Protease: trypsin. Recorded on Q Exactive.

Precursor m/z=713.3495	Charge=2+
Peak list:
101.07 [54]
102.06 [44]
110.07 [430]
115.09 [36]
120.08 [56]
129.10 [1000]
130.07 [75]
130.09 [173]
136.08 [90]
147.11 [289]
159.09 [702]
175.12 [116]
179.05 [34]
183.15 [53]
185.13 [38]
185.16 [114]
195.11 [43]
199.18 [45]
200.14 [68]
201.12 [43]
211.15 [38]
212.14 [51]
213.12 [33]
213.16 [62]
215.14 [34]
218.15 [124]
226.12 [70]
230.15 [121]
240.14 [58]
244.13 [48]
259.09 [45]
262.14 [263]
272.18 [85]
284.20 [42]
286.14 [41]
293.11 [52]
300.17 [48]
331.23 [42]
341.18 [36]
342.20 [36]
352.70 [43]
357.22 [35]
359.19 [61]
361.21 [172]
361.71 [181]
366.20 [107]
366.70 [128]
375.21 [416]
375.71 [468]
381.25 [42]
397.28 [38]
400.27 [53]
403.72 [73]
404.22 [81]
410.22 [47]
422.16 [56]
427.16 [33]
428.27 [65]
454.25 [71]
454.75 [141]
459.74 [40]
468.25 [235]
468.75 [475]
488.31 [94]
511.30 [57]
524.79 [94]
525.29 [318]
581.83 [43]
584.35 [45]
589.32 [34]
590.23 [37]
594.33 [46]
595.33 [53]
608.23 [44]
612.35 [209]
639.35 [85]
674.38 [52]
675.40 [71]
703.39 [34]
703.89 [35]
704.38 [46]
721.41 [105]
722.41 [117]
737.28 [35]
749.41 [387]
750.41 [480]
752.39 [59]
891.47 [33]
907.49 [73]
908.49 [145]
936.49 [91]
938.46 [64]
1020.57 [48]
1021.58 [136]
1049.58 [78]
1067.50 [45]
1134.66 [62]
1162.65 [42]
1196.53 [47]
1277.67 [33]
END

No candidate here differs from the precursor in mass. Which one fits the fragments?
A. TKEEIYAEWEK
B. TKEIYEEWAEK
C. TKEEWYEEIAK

C. A count of matched b and y ions gives 6 for A, 5 for B and 10 for C.

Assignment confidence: almost certain
Assignments:
102.06 → Imm-E
129.10 → y1-H2O
130.09 → y1-NH3
136.08 → Imm-Y
147.11 → y1
159.09 → Imm-W
200.14 → y2-H2O
201.12 → y2-NH3
212.14 → b2-H2O
213.12 → b2-NH3
218.15 → y2
230.15 → b2
331.23 → y3
341.18 → b3-H2O
359.19 → b3
589.32 → y5
752.39 → y6
938.46 → y7
1067.50 → y8
1196.53 → y9